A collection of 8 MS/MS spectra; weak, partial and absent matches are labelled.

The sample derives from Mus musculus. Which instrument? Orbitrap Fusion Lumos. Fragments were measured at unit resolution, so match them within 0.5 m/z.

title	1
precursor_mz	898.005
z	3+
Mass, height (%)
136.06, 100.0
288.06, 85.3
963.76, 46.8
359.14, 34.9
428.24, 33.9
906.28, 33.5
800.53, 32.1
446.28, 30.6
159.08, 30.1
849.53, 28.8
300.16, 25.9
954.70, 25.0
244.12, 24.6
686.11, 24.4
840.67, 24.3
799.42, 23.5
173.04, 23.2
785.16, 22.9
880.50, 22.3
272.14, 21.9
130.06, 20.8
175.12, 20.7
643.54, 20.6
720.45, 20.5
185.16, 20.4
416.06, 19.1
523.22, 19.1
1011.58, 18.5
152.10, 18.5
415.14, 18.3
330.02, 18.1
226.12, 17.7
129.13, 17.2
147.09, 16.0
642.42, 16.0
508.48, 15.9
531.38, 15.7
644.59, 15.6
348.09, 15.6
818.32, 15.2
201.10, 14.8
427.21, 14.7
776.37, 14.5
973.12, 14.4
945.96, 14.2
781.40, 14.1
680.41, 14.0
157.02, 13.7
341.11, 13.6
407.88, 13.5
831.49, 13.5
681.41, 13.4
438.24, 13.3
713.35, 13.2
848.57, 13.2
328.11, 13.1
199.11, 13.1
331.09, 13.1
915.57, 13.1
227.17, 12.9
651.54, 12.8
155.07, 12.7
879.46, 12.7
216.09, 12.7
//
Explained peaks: no assignments
Match: unknown

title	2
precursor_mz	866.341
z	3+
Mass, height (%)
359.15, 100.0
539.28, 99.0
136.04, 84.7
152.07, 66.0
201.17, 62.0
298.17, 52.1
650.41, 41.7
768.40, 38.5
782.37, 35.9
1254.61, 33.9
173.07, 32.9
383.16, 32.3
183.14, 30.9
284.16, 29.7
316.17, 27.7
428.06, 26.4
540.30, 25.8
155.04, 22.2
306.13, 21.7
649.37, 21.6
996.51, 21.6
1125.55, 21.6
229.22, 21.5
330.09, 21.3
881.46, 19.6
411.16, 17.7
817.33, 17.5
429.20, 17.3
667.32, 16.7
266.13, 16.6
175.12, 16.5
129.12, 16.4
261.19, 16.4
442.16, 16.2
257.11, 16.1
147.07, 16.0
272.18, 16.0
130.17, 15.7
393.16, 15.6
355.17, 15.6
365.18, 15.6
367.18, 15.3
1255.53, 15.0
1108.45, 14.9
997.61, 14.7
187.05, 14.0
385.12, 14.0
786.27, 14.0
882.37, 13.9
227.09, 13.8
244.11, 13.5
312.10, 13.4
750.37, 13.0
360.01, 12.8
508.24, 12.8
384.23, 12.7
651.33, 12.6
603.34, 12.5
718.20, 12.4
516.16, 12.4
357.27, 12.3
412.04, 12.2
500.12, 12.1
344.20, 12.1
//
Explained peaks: 147.07 is y1, 284.16 is y2, 355.17 is y3, 442.16 is y4, 539.28 is y5, 667.32 is y6, 782.37 is y7, 881.46 is y8, 996.51 is y9, 1125.55 is y10, 1254.61 is y11, 201.17 is b2, 316.17 is b3, 129.12 is y1-H2O, 649.37 is y6-H2O, 183.14 is b2-H2O, 298.17 is b3-H2O, 411.16 is b4-H2O, 173.07 is a2, 1108.45 is b21-H3PO4++ or y10-NH3, 540.30 is y5 iso1, 882.37 is y8 iso1, 997.61 is y9 iso1, 1255.53 is y11 iso1
Match: EADIDSSDES[+79.9663]DVEEDVDQPSAHK (40%); alternatively EADIDSS[+79.9663]DESDVEEDVDQPSAHK (35%); alternatively EADIDS[+79.9663]SDESDVEEDVDQPSAHK (20%)
Source protein: Cleavage and polyadenylation specificity factor subunit 2 (Cpsf2, O35218); Protein positions: 414-436

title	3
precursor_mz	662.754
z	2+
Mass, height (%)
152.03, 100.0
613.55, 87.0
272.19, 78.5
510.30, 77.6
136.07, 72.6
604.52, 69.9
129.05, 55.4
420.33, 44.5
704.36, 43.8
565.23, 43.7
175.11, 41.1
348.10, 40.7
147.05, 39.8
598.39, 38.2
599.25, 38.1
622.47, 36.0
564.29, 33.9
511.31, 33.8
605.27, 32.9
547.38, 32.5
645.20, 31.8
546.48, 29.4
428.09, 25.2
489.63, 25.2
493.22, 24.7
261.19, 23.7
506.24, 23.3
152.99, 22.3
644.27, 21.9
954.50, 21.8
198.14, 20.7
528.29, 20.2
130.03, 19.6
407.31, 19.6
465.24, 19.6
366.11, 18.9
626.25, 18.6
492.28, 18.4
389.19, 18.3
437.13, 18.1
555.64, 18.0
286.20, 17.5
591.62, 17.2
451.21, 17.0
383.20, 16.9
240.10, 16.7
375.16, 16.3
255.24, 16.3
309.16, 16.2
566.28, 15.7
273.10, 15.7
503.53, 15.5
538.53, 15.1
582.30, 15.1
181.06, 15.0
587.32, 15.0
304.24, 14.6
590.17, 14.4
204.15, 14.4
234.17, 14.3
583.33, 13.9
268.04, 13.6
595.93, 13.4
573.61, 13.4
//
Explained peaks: 147.05 is y1, 204.15 is y2, 261.19 is y3, 375.16 is y4, 506.24 is y5, 304.24 is y6++, 704.36 is y7, 383.20 is b3, 129.05 is y1-H2O, 198.14 is b2-H3PO4, 366.11 is b3-NH3, 268.04 is a2, 613.55 is precursor-H3PO4++
Match: KS[+79.9663]SGT[+79.9663]PTMNGGK (55%); alternatively KSS[+79.9663]GT[+79.9663]PTMNGGK (25%); alternatively KS[+79.9663]S[+79.9663]GTPTMNGGK (20%)
Source protein: Fibroblast growth factor 12 (Fgf12, P61329); Protein positions: 225-236

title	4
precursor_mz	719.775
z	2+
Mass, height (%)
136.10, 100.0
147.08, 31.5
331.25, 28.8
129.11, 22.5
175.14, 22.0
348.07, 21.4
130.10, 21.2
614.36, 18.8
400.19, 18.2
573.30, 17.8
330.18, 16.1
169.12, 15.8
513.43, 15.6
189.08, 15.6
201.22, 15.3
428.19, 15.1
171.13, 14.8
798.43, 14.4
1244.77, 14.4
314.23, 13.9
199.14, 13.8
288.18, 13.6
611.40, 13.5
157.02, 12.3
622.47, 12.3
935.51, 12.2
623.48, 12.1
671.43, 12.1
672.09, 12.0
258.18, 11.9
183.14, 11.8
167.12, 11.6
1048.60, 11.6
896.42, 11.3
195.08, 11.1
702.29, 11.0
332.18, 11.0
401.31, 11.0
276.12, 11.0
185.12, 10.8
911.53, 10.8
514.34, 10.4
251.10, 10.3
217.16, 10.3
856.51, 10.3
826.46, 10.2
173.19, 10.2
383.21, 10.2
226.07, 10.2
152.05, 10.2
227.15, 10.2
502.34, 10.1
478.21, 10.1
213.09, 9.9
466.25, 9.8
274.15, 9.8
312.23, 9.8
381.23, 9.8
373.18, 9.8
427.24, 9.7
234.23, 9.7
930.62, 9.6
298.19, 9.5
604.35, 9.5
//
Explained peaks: 147.08 is y1, 234.23 is y2, 331.25 is y3, 611.40 is y5, 217.16 is b2, 129.11 is y1-H2O, 400.19 is y4-H3PO4, 513.43 is y5-H3PO4, 614.36 is y6-H3PO4, 896.42 is y8-H3PO4, 199.14 is b2-H2O, 427.24 is b4-H2O, 189.08 is a2, 314.23 is b3-H2O or y3-NH3
Match: ESDLS[+79.9663]DTLS[+79.9663]PSK (95%)
Source protein: Sarcolemmal membrane-associated protein (Slmap, Q3URD3); Protein positions: 461-472

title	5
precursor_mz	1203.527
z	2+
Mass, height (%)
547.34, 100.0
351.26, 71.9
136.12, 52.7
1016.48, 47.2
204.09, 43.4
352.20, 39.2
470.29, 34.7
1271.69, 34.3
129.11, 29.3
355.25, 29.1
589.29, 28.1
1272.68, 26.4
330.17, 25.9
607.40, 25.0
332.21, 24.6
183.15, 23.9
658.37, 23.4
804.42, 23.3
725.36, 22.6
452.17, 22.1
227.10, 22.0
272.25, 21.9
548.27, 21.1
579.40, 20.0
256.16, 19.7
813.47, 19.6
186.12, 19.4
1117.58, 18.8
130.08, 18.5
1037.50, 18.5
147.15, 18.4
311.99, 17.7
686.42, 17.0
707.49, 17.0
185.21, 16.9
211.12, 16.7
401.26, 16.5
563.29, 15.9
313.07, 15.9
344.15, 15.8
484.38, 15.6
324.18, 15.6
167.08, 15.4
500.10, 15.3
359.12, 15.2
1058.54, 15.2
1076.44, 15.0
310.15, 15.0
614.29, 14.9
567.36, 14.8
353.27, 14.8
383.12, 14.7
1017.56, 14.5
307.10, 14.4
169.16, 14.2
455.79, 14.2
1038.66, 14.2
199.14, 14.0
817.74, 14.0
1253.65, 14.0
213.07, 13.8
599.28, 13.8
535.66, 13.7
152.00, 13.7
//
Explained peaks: 147.15 is y1, 204.09 is y2, 351.26 is y3, 547.34 is y5, 804.42 is y7, 1016.48 is y9, 1117.58 is y10, 1271.69 is y12, 332.21 is b3, 599.28 is b6, 129.11 is y1-H2O, 186.12 is y2-H2O, 658.37 is y6-NH3, 1253.65 is y12-H2O, 227.10 is b2-H2O, 1037.50 is b11-H3PO4, 401.26 is a4, 548.27 is y5 iso1, 1017.56 is y9 iso1, 1038.66 is b11-H3PO4 iso1, 1272.68 is y12 iso1
Match: EDSPLGS[+79.9663]PGSQPGTPDEQPVFGK (40%); alternatively EDSPLGSPGS[+79.9663]QPGTPDEQPVFGK (35%); alternatively EDSPLGSPGSQPGT[+79.9663]PDEQPVFGK (10%); alternatively EDS[+79.9663]PLGSPGSQPGTPDEQPVFGK (5%)
Source protein: Ermin (Ermn, Q5EBJ4); Protein positions: 221-243

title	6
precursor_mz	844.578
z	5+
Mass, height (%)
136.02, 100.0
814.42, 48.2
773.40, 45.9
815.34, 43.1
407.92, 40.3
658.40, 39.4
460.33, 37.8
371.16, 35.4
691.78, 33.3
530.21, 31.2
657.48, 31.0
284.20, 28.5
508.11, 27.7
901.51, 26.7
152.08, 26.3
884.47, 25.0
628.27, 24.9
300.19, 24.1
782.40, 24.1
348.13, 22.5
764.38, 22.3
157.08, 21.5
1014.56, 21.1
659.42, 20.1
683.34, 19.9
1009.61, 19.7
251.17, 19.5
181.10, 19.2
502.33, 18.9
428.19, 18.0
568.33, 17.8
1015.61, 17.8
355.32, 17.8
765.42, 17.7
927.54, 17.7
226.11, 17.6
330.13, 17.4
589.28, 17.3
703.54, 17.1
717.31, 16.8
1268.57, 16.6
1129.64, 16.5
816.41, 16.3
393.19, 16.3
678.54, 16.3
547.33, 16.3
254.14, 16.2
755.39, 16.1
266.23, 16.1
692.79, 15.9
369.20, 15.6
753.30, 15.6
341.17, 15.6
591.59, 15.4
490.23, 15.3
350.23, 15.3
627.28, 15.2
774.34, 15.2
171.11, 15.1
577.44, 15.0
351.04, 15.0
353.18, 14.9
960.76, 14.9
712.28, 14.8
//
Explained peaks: no assignments
Match: unassigned

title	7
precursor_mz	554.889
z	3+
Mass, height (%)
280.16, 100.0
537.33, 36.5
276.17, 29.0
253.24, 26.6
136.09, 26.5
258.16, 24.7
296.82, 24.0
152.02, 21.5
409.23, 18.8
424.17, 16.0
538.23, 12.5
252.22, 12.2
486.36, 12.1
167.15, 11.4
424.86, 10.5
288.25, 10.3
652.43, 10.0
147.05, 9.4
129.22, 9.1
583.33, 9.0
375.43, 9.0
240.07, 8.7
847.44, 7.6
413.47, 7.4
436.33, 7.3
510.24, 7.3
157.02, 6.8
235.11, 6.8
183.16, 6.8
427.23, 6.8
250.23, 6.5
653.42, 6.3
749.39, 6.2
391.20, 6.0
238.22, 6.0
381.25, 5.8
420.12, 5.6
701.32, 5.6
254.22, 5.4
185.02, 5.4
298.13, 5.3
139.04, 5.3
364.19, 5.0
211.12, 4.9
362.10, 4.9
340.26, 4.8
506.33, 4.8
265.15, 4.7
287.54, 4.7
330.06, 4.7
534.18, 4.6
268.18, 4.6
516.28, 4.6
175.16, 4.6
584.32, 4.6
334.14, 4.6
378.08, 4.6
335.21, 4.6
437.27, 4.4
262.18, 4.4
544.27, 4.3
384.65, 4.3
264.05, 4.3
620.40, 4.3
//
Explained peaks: 147.05 is y1, 276.17 is y2, 486.36 is y4, 847.44 is y7, 424.17 is y7++, 516.28 is y9++, 265.15 is b2, 129.22 is y1-H2O, 258.16 is y2-H2O, 652.43 is y6-H3PO4, 749.39 is y7-H3PO4, 375.43 is y7-H3PO4++, 167.15 is b2-H3PO4, 334.14 is b3-H2O, 534.18 is b5-H3PO4
Match: S[+79.9663]PSLS[+79.9663]PSPPS[+79.9663]PIEK (65%); alternatively SPS[+79.9663]LS[+79.9663]PSPPS[+79.9663]PIEK (10%); alternatively S[+79.9663]PS[+79.9663]LSPSPPS[+79.9663]PIEK (10%); alternatively S[+79.9663]PSLSPS[+79.9663]PPS[+79.9663]PIEK (5%)
Source protein: Microtubule-associated protein 1B (Map1b, P14873); Protein positions: 1251-1264

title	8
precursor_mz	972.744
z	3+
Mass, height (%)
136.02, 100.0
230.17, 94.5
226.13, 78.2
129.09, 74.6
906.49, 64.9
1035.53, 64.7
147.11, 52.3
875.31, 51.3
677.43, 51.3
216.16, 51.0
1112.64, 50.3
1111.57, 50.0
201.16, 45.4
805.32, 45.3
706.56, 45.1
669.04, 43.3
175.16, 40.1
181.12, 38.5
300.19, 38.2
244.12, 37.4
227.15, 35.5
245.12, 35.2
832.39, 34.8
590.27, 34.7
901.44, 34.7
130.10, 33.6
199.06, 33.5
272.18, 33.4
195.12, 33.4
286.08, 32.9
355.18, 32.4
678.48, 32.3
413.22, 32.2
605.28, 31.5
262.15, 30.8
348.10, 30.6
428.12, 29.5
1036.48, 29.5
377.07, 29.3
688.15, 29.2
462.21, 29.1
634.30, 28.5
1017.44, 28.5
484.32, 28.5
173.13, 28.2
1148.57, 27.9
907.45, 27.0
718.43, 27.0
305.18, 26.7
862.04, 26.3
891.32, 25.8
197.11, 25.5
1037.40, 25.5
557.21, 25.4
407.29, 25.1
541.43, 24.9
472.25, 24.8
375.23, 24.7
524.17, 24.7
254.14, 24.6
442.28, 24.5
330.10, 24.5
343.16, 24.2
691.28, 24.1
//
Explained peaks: 175.16 is y1, 262.15 is y2, 375.23 is y3, 462.21 is y4, 590.27 is y5, 677.43 is y6, 805.32 is y7, 906.49 is y8, 1035.53 is y9, 1148.57 is y10, 891.32 is y15++, 216.16 is b2, 1017.44 is y9-H2O, 1111.57 is b21-H2O++, 832.39 is b16-H2O++ or b9-NH3, 907.45 is y8 iso1, 1036.48 is y9 iso1
Match: SQSSEGVSSLSSS[+79.9663]PS[+79.9663]NSLETQSQSLSR (10%); alternatively SQSSEGVSSLSS[+79.9663]S[+79.9663]PSNSLETQSQSLSR (5%); alternatively SQSSEGVS[+79.9663]SLSSS[+79.9663]PSNSLETQSQSLSR (5%); alternatively SQSSEGVSSLS[+79.9663]SS[+79.9663]PSNSLETQSQSLSR (5%)